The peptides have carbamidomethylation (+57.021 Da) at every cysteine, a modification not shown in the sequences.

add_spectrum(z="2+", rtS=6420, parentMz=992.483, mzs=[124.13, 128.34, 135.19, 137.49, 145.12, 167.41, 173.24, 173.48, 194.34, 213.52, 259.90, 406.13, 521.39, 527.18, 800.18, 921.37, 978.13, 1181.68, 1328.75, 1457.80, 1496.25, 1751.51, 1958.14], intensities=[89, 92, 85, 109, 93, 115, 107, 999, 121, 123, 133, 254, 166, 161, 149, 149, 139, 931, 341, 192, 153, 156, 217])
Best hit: SYM[Oxidation]EEFPFPYYIILR [low, 60%] / none of these [low, 40%]
Precursor neutral mass: 1982.951 Da
Explained peaks: internal M[Oxidation]EE 406.13, b4 527.18, y9 1181.68, y10 1328.75, y11 1457.80

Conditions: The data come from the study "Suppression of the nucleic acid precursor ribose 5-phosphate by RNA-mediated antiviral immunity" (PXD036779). Taxon: Homo sapiens. GFP-Trap capture from RIPA lysates; TCEP/CAA reduction-alkylation, trypsin digestion; nanoLC on Acclaim PepMap C18 (50 cm), 98 min gradient; Orbitrap Fusion Tribrid, DDA; Byonic search for phosphosites. Experimental condition: strain: HEK293 (PKR suppressed); material: cells; time: 48 h after transfection; extract: GFP-Trap pull-down, tryptic digest. Enzymatic digestion was performed using trypsin. Mass spectrometer used: Orbitrap Fusion.